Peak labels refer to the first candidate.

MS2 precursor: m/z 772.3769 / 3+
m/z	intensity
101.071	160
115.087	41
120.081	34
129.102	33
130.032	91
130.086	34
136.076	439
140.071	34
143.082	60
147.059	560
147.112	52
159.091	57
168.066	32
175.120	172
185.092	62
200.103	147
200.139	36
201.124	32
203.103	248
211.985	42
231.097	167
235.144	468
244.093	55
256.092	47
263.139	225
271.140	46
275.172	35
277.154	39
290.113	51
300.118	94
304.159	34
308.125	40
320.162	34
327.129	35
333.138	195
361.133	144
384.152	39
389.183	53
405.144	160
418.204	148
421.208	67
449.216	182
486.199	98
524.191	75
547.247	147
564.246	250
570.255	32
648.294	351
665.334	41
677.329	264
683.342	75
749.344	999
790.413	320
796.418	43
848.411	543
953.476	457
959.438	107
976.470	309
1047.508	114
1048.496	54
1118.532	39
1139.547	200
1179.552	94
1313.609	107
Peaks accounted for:
mz,ion
175.120,y1 +R
304.159,y2 +E
418.204,y3 +N
547.247,y4 +E
648.294,y5 +T
749.344,y6 +T
848.411,y7 +V
976.470,y8 +Q
1047.508,y9 +A
1118.532,y10 +A
263.139,b2 +YV
320.162,b3 +G
570.255,b5 +SY
683.342,b6 +L
796.418,b7 +L
959.438,y8-NH3
389.183,b4-H2O
665.334,b6-H2O
235.144,a2
115.087,int AA-CO
143.082,int AA
185.092,int TT-H2O
200.103,int AQ
201.124,int VT
203.103,int TT
231.097,int TE
244.093,int QD
271.140,int AAQ
277.154,int YL
290.113,int GSY-H2O
308.125,int GSY
421.208,int GSYL
101.071,imm(Q)
136.076,imm(Y)
Proposed sequence: YVGSYLLQDGTAAQVTTENER (99%)
PTMs: none
Calculated mass: 2314.1077 Da
Mass error: +0.5 ppm
Intensity explained: 59%
Bonds covered: 15 of 20
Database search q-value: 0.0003
Protein match: Penicillin-binding protein 4* (pbpE, P32959)
Location: 374-394
Taxon: Bacillus subtilis
Neutral mass: 2314.109 Da

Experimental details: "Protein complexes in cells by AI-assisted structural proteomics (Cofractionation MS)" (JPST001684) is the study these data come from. The sample originates from Bacillus subtilis subsp. subtilis str. 168. Conditions of this sample: strain: 168. Protein cleavage by trypsin. The peptides were measured on Q Exactive.